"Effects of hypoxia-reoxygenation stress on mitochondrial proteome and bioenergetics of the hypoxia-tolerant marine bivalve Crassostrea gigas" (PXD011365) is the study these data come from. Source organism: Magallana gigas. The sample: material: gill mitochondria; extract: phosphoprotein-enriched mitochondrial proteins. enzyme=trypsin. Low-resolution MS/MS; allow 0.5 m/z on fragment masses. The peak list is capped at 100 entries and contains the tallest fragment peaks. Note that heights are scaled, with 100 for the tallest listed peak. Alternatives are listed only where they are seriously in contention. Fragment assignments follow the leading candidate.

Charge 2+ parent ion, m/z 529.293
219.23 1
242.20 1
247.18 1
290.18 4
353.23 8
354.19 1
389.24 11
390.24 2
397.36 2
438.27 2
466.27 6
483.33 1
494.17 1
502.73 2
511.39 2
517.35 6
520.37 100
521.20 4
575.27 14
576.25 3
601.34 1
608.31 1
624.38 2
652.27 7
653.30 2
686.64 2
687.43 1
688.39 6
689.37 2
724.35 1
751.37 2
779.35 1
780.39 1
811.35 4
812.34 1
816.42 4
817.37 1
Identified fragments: 520.37 (precursor-H2O²⁺); 575.27 (y4); 389.24 (y3); 353.23 (b3-NH3); 652.27 (b5-NH3); 466.27 (b4-NH3); 688.39 (y5); 816.42 (y6); 290.18 (y2); 576.25 (y4 isotope); 390.24 (y3 isotope); 653.30 (b5-NH3 isotope); 689.37 (y5 isotope); 817.37 (y6 isotope); 354.19 (b3-NH3 isotope)
Potential peptides:
* QLQLWVDR (99%)
Formula: C48H76N14O13
Calculated monoisotopic mass: 1056.5716 Da
Share of listed intensity explained: 80%
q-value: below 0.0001